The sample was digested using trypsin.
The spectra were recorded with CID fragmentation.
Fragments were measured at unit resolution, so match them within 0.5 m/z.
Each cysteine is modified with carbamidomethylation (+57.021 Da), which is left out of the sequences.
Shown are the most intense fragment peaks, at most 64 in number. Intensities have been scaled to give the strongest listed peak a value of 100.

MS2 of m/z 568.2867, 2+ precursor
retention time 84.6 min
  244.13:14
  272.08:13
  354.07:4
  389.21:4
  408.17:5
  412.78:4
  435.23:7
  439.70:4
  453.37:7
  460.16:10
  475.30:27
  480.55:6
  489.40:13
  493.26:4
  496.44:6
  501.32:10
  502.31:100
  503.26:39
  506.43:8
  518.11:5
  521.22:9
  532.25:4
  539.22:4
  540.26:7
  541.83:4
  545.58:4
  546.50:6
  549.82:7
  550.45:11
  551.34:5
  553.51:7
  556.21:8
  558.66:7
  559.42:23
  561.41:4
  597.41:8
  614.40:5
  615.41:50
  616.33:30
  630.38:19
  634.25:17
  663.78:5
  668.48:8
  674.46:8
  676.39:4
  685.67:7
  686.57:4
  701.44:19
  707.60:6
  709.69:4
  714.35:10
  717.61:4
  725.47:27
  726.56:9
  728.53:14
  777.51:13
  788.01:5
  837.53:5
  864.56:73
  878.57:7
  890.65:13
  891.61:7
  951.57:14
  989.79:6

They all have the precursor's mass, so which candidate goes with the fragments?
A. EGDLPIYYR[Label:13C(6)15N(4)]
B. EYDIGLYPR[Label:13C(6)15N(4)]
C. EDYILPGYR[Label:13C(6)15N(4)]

Answer: C

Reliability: 99%
Interpreted peaks: b3+ at 408.17; y4+ at 502.31; y4+ iso1 at 503.26; b4+ at 521.22; parent-H2O++ at 559.42; y5+ at 615.41; b5+ at 634.25; y6+ at 728.53; b8+ at 951.57